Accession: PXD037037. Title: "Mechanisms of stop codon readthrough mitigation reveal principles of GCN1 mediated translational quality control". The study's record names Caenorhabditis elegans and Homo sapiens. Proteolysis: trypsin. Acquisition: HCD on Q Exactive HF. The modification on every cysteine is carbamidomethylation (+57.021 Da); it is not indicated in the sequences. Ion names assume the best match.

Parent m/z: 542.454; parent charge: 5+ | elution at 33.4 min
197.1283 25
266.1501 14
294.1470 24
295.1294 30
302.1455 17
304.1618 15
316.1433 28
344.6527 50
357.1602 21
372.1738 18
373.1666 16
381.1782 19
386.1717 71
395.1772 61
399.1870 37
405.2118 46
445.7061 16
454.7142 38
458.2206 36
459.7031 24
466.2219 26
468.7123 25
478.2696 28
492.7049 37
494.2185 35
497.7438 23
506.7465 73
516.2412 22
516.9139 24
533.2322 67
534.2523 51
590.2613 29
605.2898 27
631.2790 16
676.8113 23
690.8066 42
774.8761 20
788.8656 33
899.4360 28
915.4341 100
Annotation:
m/z 304.1618: y2
m/z 405.2118: y3
m/z 534.2523: y4
m/z 605.2898: y5
m/z 690.8066: b13++
m/z 788.8656: b15++
m/z 516.2412: y4-H2O
m/z 294.1470: y5-H2O++
Shortlist:
1) ALTHTHDAHDSGHPVPVSDEAETER	very likely, 90%
PTMs: none
Formula: C112H170N36O43
Theoretical neutral mass: 2707.2222 Da
Matched intensity: 19%
Bond coverage: 6 of 24
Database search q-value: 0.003
Source protein: EF-hand domain-containing protein (CELE_T04F3.4, Q22159)
Protein positions: 77-101
Observed mass: 2707.234 Da
Order taken from the database: A1-H13, P14-V15, P16-E20, E24-R25